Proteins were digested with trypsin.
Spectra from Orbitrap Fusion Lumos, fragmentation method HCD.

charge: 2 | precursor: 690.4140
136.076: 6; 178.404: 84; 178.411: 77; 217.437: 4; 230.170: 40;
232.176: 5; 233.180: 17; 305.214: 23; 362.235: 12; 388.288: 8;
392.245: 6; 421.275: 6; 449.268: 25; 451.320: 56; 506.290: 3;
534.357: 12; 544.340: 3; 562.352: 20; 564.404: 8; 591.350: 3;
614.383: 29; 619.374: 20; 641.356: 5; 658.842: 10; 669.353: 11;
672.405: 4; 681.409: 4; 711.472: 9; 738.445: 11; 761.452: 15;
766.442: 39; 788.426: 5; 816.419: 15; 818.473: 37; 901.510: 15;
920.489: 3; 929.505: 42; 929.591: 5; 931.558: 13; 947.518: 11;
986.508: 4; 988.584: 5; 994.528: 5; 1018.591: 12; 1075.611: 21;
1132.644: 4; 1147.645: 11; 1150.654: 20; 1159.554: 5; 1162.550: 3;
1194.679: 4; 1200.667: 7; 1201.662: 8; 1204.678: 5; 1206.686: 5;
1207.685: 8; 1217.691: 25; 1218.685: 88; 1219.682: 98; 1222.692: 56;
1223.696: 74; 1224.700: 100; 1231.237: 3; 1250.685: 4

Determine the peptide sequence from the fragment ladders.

The neutral mass is 1378.813 Da for the 2+ precursor at m/z 690.4140.

y series | from C-terminus | start H2O + H+ (19.018):
y1 451.320: +432.302 = K(+304.21)
y2 614.383: +163.063 = Y
y3 761.452: +147.069 = F
y4 818.473: +57.021 = G
y5 931.558: +113.085 = L/I
y6 1018.591: +87.033 = S
Mass difference, last y ion to MH+: 361.23 = G with the terminal +304.21

b ladder, starting at 1.007 for a proton, read from the N-terminus:
b1 362.235: +361.228 = G with the terminal +304.21
b2 449.268: +87.033 = S
b3 562.352: +113.084 = L/I
b4 619.374: +57.022 = G
b5 766.442: +147.068 = F
b6 929.505: +163.063 = Y
Last b ion to MH+ minus water: 432.31 = K(+304.21)

The spectrum is assigned to [TMTpro]-GSLGFYK[TMTpro], calculated mass 1378.811 Da. Telling L from I takes more than these masses.

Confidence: confident
Annotation: 136.076 Imm-Y | 305.214 whole tag | 362.235 b1 | 421.275 a2 | 449.268 b2 | 451.320 y1 | 534.357 a3 | 544.340 b3-H2O | 562.352 b3 | 614.383 y2 | 619.374 b4 | 681.409 prec-H2O 2+ | 738.445 a5 | 761.452 y3 | 766.442 b5 | 818.473 y4 | 901.510 a6 | 929.505 b6 | 931.558 y5 | 1018.591 y6